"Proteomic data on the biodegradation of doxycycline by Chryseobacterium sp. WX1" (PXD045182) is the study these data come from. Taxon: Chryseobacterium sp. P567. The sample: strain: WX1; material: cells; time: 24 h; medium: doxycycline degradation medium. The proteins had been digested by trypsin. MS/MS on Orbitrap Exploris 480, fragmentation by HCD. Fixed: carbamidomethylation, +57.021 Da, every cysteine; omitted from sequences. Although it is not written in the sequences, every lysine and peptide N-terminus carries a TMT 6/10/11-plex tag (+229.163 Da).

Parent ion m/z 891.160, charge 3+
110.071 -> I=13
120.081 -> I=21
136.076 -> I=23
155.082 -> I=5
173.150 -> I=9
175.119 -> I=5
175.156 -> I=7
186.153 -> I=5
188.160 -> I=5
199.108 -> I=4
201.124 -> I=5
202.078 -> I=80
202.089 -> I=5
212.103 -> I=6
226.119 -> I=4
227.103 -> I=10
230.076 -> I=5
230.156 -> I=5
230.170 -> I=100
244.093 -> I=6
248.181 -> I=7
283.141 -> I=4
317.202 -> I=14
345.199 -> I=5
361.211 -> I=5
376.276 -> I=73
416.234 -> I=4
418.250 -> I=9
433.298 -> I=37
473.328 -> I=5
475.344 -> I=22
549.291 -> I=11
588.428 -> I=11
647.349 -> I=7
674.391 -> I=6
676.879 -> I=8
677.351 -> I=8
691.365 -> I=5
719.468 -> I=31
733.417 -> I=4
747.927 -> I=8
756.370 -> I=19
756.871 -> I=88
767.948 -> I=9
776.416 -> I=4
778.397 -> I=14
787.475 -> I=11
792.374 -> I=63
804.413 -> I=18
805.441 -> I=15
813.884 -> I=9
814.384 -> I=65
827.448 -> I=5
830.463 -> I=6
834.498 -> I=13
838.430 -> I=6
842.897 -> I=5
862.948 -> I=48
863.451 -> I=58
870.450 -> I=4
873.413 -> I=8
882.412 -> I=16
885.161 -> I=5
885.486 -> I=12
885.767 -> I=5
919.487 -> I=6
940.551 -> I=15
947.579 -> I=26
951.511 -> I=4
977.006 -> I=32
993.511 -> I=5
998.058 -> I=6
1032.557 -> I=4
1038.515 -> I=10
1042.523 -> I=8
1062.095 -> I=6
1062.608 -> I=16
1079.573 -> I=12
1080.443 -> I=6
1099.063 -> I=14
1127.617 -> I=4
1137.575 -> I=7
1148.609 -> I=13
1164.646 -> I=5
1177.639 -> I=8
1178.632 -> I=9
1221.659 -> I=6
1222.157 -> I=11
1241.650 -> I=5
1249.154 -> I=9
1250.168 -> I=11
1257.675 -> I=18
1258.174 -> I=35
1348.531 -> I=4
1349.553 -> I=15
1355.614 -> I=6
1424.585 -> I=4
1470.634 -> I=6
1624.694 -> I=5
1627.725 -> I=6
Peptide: STMQDVFVKDDIDMLVK
Match confidence: almost certain, 99%
Modified residues: only the fixed ones | Molecular formula: C110[13C]12H202N23[15N]3O35S2 | Matched intensity: 48% | Cleavages seen: 15 of 16 | Protein: YceI family protein (EU348_16200, A0A411DQK2) | Protein positions: 168-184 | Neutral mass: 2670.458 Da
Interpreted peaks: {"120.081": "imm(F)", "230.170": "whole tag", "317.202": "b1", "376.276": "y1", "418.250": "b2", "475.344": "y2", "549.291": "b3", "588.428": "y3", "677.351": "b4", "719.468": "y4", "747.927": "b9^2", "767.948": "y9^2", "792.374": "b5", "805.441": "b10^2", "834.498": "y5", "862.948": "b11^2", "863.451": "b11^2 M+1", "885.161": "parent-18^3", "885.486": "parent-17^3", "919.487": "b12^2", "940.551": "y12^2", "947.579": "y6", "977.006": "b13^2", "998.058": "y13^2", "1038.515": "b7", "1042.523": "b14^2", "1062.095": "y14^2", "1062.608": "y7", "1099.063": "b15^2", "1127.617": "y15^2", "1137.575": "b8", "1148.609": "b16^2", "1177.639": "y8", "1178.632": "y8 M+1"}